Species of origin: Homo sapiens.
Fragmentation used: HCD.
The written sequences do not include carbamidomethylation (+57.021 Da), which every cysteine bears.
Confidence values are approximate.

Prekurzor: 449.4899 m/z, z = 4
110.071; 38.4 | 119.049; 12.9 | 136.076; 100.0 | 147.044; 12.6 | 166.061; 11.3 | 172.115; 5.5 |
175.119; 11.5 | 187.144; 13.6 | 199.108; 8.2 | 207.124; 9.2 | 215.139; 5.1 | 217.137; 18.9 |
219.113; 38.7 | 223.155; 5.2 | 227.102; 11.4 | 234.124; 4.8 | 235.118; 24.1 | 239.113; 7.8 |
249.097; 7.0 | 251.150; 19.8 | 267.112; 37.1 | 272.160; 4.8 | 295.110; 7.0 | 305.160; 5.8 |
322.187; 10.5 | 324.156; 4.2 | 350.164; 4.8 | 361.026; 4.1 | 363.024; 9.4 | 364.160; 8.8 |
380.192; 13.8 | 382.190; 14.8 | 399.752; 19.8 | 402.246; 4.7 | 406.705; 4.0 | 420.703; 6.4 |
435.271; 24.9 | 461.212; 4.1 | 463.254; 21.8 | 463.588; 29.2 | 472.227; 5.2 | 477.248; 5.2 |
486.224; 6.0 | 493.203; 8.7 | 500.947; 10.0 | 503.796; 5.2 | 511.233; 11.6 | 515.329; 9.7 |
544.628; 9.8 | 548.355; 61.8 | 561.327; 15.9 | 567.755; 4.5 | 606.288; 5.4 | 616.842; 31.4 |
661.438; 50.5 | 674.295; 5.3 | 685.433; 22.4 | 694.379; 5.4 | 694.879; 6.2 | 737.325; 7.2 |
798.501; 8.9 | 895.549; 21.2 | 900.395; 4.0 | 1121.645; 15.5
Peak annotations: 175.119 -> y1+ +R | 322.187 -> y2+ +F | 435.271 -> y3+ +L | 548.355 -> y4+ +L | 661.438 -> y5+ +I | 798.501 -> y6+ +H | 399.752 -> y6++ | 895.549 -> y7+ +P | 1121.645 -> y9+ +PE | 561.327 -> y9++ | 694.379 -> y11++ +HE | 463.254 -> y11+++ | 500.947 -> y12+++ +I | 544.628 -> y13+++ +M | 295.110 -> b2+ +YM | 674.295 -> b5+ +IHE | 900.395 -> b7+ +PE | 567.755 -> b9++ +PH | 305.160 -> y2-NH3+ | 503.796 -> y8-H2O++ | 616.842 -> y10-H2O++ | 199.108 -> internal EP-CO | 207.124 -> internal PH-CO | 223.155 -> internal IH-CO | 227.102 -> internal EP | 235.118 -> internal PH | 251.150 -> internal IH | 324.156 -> internal PEP | 364.160 -> internal HEP | 380.192 -> internal IHE | 382.190 -> internal MIH | 461.212 -> internal PEPH | 477.248 -> internal IHEP | 493.203 -> internal HEPE | 511.233 -> internal MIHE | 110.071 -> immonium H | 136.076 -> immonium Y | 463.588 -> y11+++ isotope | 694.879 -> y11++ isotope
Best match: YMIHEPEPHILLFR
Certainty: 0.99
Molecular formula: C85H127N21O20S; Calculated monoisotopic mass: 1793.9287 Da; Precursor error: +1.0 ppm